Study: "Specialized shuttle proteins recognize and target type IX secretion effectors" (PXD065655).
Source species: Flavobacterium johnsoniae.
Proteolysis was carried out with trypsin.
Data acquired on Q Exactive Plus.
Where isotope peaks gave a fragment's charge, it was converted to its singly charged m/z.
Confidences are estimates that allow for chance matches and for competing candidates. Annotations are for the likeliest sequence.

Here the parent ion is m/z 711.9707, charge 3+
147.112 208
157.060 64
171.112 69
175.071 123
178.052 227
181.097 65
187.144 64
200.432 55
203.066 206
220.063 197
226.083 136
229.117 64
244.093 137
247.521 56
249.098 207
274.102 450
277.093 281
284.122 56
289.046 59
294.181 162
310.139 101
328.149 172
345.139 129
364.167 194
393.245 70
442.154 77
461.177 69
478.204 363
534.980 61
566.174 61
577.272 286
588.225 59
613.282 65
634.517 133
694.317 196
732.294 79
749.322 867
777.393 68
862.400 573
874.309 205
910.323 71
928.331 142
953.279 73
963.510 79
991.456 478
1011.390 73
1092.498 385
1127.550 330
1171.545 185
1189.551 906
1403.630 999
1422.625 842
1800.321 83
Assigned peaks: 147.112 (y_1 +K), 364.167 (y_3 +GC(cam)), 478.204 (y_4 +N), 577.272 (y_5 +V), 749.322 (y_6 +D(cam)), 862.400 (y_7 +I), 991.456 (y_8 +E), 1092.498 (y_9 +T), 1189.551 (y_10 +P), 203.066 (b_2 +SD), 274.102 (b_3 +A), 345.139 (b_4 +A), 588.225 (b_6 +NE), 874.309 (b_9 +NGD), 461.177 (y_4-NH3), 732.294 (y_6-NH3), 1171.545 (y_10-H2O), 442.154 (b_5-NH3), 928.331 (b_10-NH3), 175.071 (a_2), 226.083 (internal NE-H2O), 244.093 (internal NE), 284.122 (internal DAP), 310.139 (internal PTE-H2O), 328.149 (internal PTE), 613.282 (internal PTEID(cam))
Top hit: SDAANENGDAPTEID(cam)VNGC(cam)K
Estimated probability: 0.90
Other contenders: none in contention
Mass error: -0.6 ppm
Intensity explained: 59%
Bond coverage: 14 of 19
Neutral mass: 2132.890 Da